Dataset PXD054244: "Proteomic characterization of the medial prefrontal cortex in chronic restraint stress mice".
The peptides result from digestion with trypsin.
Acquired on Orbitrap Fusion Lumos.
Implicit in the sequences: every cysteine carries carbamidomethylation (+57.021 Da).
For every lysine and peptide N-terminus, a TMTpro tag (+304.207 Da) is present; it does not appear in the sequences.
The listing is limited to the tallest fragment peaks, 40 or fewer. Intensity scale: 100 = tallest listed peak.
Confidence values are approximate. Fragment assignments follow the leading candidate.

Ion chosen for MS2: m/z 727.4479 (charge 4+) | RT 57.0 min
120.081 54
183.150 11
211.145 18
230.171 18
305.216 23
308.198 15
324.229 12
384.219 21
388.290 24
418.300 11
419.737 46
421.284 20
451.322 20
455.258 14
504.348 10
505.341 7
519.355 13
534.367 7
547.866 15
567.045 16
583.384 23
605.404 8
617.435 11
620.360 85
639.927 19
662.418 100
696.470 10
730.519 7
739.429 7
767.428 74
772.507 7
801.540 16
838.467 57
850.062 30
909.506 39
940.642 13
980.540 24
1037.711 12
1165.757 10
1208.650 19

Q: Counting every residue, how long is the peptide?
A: 19 residues in total.

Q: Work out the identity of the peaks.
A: y1 451.322, y3 662.418, y4++ 547.866, y5 1165.757, y5++ 583.384, y6++ 639.927, y7++ 696.470, y9++ 801.540, y10++ 850.062, y10+++ 567.045, b1 418.300, b3 620.360, b4 767.428, b5 838.467, b6 909.506, b7 980.540, b9 1208.650, a4 739.429, int PL-CO 183.150, int PL 211.145, int PPL 308.198, int PLL 324.229, int PPLL 421.284, int AK 504.348, int PPLLI 534.367, int PPLLIA 605.404, int IAK 617.435, int LIAK 730.519, imm. F 120.081, cleaved tag 305.216

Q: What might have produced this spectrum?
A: LSDFAAALDPPLLIAKPNK
Reliability: high